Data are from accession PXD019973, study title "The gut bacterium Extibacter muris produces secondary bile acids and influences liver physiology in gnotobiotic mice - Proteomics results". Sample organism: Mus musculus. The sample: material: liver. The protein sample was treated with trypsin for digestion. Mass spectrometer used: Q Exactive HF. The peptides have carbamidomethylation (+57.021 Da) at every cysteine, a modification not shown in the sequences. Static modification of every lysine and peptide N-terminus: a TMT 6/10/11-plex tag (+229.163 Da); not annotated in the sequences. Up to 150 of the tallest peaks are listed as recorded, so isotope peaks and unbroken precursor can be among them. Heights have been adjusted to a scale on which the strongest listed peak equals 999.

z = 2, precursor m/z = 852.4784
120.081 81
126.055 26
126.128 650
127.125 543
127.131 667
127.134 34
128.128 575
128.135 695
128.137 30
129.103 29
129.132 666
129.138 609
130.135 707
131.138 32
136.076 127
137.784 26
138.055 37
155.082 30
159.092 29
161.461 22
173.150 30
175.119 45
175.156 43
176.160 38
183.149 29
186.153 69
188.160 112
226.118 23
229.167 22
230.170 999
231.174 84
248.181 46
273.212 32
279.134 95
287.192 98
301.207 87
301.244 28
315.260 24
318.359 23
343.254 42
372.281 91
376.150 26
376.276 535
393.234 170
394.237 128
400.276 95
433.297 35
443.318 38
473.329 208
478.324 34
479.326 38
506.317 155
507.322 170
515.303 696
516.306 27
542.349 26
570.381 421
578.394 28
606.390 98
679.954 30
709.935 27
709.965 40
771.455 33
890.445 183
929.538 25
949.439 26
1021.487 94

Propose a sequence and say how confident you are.
GLDPYN(deam)MLPPK - 0.98

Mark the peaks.
230.170 → cleaved tag
130.135 → reporter
515.303 → b3
128.135 → reporter
127.131 → reporter
129.132 → reporter
126.128 → reporter
129.138 → reporter
128.128 → reporter
127.125 → reporter
376.276 → y1
570.381 → y3
473.329 → y2
890.445 → b6
136.076 → Imm-Y
287.192 → b1
400.276 → b2
1021.487 → b7
372.281 → a2
231.174 → cleaved tag isotope
127.134 → reporter
131.138 → reporter
128.137 → reporter
516.306 → b3 isotope
376.150 → internal-DPY
929.538 → y6

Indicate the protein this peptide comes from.
Cytochrome c oxidase subunit 5B, mitochondrial (Cox5b, P19536), residues 57 to 67; the same sequence is also encoded elsewhere (other genes: 1).